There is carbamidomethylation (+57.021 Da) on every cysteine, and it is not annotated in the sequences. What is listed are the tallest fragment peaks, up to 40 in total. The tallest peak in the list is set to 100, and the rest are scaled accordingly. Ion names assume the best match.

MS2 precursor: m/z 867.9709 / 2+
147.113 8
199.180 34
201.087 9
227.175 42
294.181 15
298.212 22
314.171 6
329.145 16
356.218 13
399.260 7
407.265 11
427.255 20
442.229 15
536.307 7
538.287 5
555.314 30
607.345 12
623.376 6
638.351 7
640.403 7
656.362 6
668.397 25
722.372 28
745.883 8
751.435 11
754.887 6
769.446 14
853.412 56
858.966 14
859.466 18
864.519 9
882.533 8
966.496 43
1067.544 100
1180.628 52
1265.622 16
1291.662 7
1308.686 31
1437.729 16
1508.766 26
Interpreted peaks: 147.113 y1, 199.180 a2, 201.087 internal AE, 227.175 b2, 294.181 y2, 298.212 b3, 314.171 internal LAE, 329.145 internal AEQ, 399.260 a4, 407.265 y3, 427.255 b4, 442.229 internal LAEQ, 536.307 y4, 538.287 b5-NH3, 555.314 b5, 607.345 y5, 640.403 a6, 668.397 b6, 722.372 y6, 745.883 y13-H2O++, 751.435 b7-H2O, 754.887 y13++, 769.446 b7, 853.412 y7, 858.966 precursor-H2O++, 859.466 precursor-H2O++ isotope, 864.519 b8-H2O, 882.533 b8, 966.496 y8, 1067.544 y9, 1180.628 y10, 1291.662 y11-NH3, 1308.686 y11, 1437.729 y12, 1508.766 y13
Best match: LLAEQLTLMDAELFK
Assignment confidence: 99%
Mods: none
Chemical formula: C79H131N17O24S
Precursor mass error: -0.1 ppm
Cleavages seen: 13 of 14
Neutral mass: 1733.927 Da

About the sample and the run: Recorded for this sample: run type: standard. Frag. method: HCD. Sample: chemically synthesised peptides.